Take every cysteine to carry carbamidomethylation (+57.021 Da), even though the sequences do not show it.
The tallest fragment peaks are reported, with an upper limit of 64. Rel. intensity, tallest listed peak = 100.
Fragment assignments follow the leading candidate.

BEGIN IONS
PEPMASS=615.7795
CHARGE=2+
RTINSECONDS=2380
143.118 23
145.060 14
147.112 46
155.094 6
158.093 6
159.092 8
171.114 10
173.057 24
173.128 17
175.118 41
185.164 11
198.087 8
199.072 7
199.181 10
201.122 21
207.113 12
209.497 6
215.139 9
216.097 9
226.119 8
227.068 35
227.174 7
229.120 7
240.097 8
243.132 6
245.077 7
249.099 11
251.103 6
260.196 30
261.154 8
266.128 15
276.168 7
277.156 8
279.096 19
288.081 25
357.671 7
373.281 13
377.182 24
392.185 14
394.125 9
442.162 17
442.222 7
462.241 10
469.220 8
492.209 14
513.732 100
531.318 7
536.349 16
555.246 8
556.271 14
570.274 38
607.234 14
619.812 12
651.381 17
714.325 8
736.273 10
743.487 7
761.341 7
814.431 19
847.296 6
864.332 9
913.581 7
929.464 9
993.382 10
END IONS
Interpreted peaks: 147.112 is y_1 +K | 260.196 is y_2 +I | 373.281 is y_3 +L | 536.349 is y_4 +Y | 651.381 is y_5 +D | 814.431 is y_6 +Y | 929.464 is y_7 +D | 245.077 is b_2 +[+42.0106]-SD | 227.068 is b_2-H2O | 288.081 is DGD internal | 394.125 is DYD internal | 442.162 is YDY internal | 555.246 is YDYL internal
Assignment: [+42.0106]-SDGDYDYLIK (0.99)
Modifications: acetylation on the N-terminus
Calculated monoisotopic mass: 1229.5452 Da
Precursor mass error: -0.6 ppm
Explained intensity: 27%
Cleavages seen: 8 of 9
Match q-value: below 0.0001
Protein: Ras-related protein Rab-27A (RAB27A, P51159)
Species: Homo sapiens
Observed mass: 1229.544 Da

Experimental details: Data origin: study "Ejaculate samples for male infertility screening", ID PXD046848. Origin (species): Homo sapiens. The peptides come from proteins digested with trypsin. For these measurements the instrument was Q Exactive HF.